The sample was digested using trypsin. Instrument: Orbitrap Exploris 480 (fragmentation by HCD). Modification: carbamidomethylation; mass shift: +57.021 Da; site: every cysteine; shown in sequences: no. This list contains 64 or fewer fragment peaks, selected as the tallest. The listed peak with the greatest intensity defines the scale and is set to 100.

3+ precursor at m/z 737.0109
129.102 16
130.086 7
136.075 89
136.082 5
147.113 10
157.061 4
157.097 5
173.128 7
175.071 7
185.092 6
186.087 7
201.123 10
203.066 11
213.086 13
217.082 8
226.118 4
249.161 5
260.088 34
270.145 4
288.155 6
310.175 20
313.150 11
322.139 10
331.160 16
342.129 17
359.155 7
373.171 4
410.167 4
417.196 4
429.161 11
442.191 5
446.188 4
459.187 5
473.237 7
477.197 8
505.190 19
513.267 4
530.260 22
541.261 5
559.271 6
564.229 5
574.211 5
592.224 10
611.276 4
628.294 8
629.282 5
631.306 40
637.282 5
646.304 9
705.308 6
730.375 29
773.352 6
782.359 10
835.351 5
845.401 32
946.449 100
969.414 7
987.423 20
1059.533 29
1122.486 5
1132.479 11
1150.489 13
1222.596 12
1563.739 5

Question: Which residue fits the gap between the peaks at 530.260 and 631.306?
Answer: The gap equals 101.046 and corresponds to threonine (T), which has a residue mass of 101.048.

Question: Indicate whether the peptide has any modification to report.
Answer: No modification to report.

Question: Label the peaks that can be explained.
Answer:
147.113 y1
310.175 y2
473.237 y3
530.260 y4
631.306 y5
730.375 y6
845.401 y7
946.449 y8
1059.533 y9
1222.596 y10
782.359 y13++
203.066 b2
260.088 b3
359.155 b4
446.188 b5
559.271 b6
646.304 b7
987.423 b10
1150.489 b11
129.102 y1-H2O
130.086 y1-NH3
773.352 y13-H2O++
541.261 b6-H2O
628.294 b7-H2O
969.414 b10-H2O
1132.479 b11-H2O
175.071 a2
331.160 a4
1122.486 a11
157.097 int(GV)
173.128 int(SL-CO)
185.092 int(SP)
201.123 int(SL)
213.086 int(PD)
217.082 int(TD)
270.145 int(SLS-H2O)
288.155 int(SLS)
322.139 int(TGY)
342.129 int(PDE)
373.171 int(DVTG)
417.196 int(TDVT)
429.161 int(SPDE)
505.190 int(PDEY)
136.075 imm(Y)

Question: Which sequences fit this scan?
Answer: SDGVSLSPDEYITDVTGYYK (99%)

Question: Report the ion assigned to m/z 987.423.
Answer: Ion: b10. m/z: 987.423. Corresponds to the first 10 residues (SDGVSLSPDE), charge 1+.

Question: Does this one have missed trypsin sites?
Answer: No missed sites.

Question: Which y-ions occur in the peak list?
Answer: y1, y2, y3, y4, y5, y6, y7, y8, y9, y10 and y13.

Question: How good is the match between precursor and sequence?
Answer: By calculation the m/z is 737.0110, which means an error of -0.1 ppm.